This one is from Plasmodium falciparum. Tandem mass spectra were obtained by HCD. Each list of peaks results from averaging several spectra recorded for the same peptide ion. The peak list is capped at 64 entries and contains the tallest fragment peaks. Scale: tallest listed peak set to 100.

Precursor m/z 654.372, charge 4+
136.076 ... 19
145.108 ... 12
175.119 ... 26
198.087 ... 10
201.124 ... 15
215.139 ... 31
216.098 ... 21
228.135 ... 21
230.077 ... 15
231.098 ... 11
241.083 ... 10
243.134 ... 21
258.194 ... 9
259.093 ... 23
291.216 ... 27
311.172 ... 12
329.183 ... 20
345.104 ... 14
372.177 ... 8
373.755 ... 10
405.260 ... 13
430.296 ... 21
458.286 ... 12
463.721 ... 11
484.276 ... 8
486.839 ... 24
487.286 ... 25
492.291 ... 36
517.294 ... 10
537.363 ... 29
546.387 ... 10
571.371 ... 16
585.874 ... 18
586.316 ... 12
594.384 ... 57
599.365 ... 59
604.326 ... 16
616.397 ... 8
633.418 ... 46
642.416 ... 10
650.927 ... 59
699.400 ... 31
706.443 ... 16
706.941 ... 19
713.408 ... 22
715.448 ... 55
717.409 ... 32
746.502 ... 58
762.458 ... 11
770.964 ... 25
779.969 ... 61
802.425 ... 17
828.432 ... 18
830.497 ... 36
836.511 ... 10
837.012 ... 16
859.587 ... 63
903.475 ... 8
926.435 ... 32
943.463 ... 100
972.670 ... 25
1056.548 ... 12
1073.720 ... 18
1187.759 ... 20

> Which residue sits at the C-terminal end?
Arginine, written R.

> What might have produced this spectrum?
* (+144.10)-INNLNDDLEELNTLLLSVK(+144.10)R (prob. 99%)

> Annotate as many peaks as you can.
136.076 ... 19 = ?
145.108 ... 12 = whole tag
175.119 ... 26 = y1
198.087 ... 10 = int(NT-H2O)
201.124 ... 15 = int(LS)
215.139 ... 31 = int(TL)
216.098 ... 21 = int(NT)
228.135 ... 21 = int(NL)
230.077 ... 15 = int(ND)
231.098 ... 11 = int(EE-CO)
241.083 ... 10 = int(EE-H2O)
243.134 ... 21 = int(LE)
258.194 ... 9 = b1
259.093 ... 23 = int(EE)
291.216 ... 27 = ?
311.172 ... 12 = int(LNT-H2O)
329.183 ... 20 = int(LNT)
345.104 ... 14 = int(NDD)
372.177 ... 8 = int(LEE)
373.755 ... 10 = y5^2
405.260 ... 13 = ?
430.296 ... 21 = y6^2
458.286 ... 12 = a3
463.721 ... 11 = ?
484.276 ... 8 = ?
486.839 ... 24 = y7^2
487.286 ... 25 = ?
492.291 ... 36 = ?
517.294 ... 10 = ?
537.363 ... 29 = y8^2
546.387 ... 10 = y3
571.371 ... 16 = a4
585.874 ... 18 = y9-NH3^2
586.316 ... 12 = ?
594.384 ... 57 = y9^2
599.365 ... 59 = b4
604.326 ... 16 = ?
616.397 ... 8 = y4-NH3
633.418 ... 46 = y4
642.416 ... 10 = y10-NH3^2
650.927 ... 59 = y10^2
699.400 ... 31 = ?
706.443 ... 16 = y11-H2O^2
706.941 ... 19 = y11-NH3^2
713.408 ... 22 = b5
715.448 ... 55 = y11^2
717.409 ... 32 = ?
746.502 ... 58 = y5
762.458 ... 11 = ?
770.964 ... 25 = y12-H2O^2
779.969 ... 61 = y12^2
802.425 ... 17 = ?
828.432 ... 18 = b6
830.497 ... 36 = ?
836.511 ... 10 = y13^2
837.012 ... 16 = y13^2 13C
859.587 ... 63 = y6
903.475 ... 8 = ?
926.435 ... 32 = b7-NH3
943.463 ... 100 = b7
972.670 ... 25 = y7
1056.548 ... 12 = b8
1073.720 ... 18 = y8
1187.759 ... 20 = y9

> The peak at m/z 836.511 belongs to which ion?
That's y13^2 at m/z 836.511, in other words the last 13 residues (LEELNTLLLSVKR), charge 2+.

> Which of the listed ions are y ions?
y1, y3, y4, y5, y6, y7, y8, y9, y10, y11, y12 and y13.

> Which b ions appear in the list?
b1, b4, b5, b6, b7 and b8.